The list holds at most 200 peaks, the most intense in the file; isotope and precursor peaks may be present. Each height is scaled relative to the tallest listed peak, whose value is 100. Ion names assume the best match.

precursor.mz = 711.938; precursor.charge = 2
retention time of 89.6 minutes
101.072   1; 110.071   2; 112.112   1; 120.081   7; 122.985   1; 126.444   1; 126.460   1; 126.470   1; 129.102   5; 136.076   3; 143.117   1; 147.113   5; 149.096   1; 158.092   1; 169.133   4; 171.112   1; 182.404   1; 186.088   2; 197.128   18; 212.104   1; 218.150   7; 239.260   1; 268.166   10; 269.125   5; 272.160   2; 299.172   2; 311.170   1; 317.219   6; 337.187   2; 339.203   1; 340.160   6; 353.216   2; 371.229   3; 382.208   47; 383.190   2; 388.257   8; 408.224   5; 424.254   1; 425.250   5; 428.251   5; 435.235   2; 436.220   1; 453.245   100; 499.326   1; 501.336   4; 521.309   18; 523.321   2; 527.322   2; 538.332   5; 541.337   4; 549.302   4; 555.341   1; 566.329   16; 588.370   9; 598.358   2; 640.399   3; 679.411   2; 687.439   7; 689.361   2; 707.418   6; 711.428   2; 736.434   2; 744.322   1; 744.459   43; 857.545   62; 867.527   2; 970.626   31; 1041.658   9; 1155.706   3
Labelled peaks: 147.113 = y1, 218.150 = y2, 317.219 = y3, 388.257 = y4, 501.336 = y5, 588.370 = y6, 687.439 = y7, 744.459 = y8, 857.545 = y9, 970.626 = y10, 1041.658 = y11, 1155.706 = y12, 197.128 = b2, 268.166 = b3, 382.208 = b4, 453.245 = b5, 566.329 = b6, 679.411 = b7, 736.434 = b8, 129.102 = y1-H2O, 371.229 = y4-NH3, 435.235 = b5-H2O, 436.220 = b5-NH3, 549.302 = b6-NH3, 112.112 = a1, 169.133 = a2, 425.250 = a5, 538.332 = a6, 143.117 = int. LG-CO, 158.092 = int. AN-CO, 171.112 = int. LG, 186.088 = int. AN, 272.160 = int. SLA, 299.172 = int. NAI
Sequence: [Delta:H(2)C(2)]-LGANAILGVSLAVAK (confidence 85%)
PTMs: an acetaldehyde adduct on the N-terminus | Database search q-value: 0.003 | From protein: Enolase (SMACR_00379, A0A8S8ZQ61) | Residues: 106-120 | Taxon: Sordaria macrospora | Precursor neutral mass: 1421.861 Da | Order not fixed by the main ion series: L1-G2

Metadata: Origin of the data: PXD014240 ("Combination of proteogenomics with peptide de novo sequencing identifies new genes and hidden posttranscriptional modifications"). Sample: Sordaria macrospora. The peptides result from digestion with trypsin.